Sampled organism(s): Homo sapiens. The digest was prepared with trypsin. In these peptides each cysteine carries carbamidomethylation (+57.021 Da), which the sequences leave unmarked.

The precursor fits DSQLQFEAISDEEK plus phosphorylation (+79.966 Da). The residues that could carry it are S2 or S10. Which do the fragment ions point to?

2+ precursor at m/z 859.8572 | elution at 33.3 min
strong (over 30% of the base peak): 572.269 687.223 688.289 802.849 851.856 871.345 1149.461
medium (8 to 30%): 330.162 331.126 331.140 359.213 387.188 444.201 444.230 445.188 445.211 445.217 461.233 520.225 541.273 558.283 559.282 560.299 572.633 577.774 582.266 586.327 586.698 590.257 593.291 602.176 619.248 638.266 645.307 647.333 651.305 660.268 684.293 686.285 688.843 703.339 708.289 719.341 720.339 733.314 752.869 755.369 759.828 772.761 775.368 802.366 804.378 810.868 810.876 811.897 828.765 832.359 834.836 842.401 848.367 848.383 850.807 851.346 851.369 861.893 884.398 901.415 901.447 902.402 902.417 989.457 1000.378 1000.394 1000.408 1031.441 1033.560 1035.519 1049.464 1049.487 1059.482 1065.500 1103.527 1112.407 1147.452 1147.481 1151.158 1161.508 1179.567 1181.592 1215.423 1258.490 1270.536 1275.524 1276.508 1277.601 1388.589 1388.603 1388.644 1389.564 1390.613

DSQLQFEAIS(ph)DEEK, modified at S10. The evidence from b5 at 572.269, y5 at 687.223 and y7 at 871.345 fits S10 and not S2.

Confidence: highly likely, 90%
What each peak is: 520.225 [y4] | 687.223 [y5] | 871.345 [y7] | 1000.394 [y8] | 1147.452 [y9] | 1275.524 [y10] | 638.266 [y10^2] | 1388.603 [y11] | 331.126 [b3] | 444.201 [b4] | 572.269 [b5] | 719.341 [b6] | 848.383 [b7] | 387.188 [y3-H2O] | 902.417 [y8-H3PO4] | 1049.487 [y9-H3PO4] | 1258.490 [y10-NH3] | 686.285 [y11-NH3^2] | 901.415 [b8-H2O] | 902.402 [b8-NH3] | 810.876 [precursor-H3PO4^2] | 851.346 [precursor-NH3^2]